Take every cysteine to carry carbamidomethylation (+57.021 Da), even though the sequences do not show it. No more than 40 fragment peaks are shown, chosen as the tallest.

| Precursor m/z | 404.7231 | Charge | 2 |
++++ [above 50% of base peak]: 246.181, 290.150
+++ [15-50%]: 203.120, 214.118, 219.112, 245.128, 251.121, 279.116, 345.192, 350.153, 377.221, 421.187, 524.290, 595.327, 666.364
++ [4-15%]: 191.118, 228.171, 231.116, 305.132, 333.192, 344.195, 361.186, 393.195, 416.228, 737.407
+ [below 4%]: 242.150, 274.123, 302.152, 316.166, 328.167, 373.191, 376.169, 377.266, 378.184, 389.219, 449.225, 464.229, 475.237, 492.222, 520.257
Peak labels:
y2 +VK 246.18
y3 +M 377.22
y4 +F 524.29
y5 +A 595.33
y6 +A 666.36
y7 +A 737.41
b3 +AAA 214.12
y2-18 228.17
int(AAF) 290.15
int(AFM) 350.15
int(AAAF) 361.19
int(FMV) 378.18
int(AAFM) 421.19
int(AFMV) 449.23
Best match: AAAAFMVK
Conf.: 0.99
Close rivals: none in contention
Elemental formula: C37H61N9O9S
Theoretical neutral mass: 807.4313 Da
Bonds covered: 6 of 7
Species: Leishmania mexicana

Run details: Material from Leishmania mexicana MHOM/GT/2001/U1103 was analysed. Conditions of this sample: strain: MHOM/GT/2001/U1103 Cas9 T7; material: flagellar skeletons (axonemes) of promastigotes; genotype: parental (Cas9 T7); extract: detergent- and salt-insoluble flagellar skeleton fraction. Proteolysis was carried out with trypsin. Setup: Q Exactive, HCD.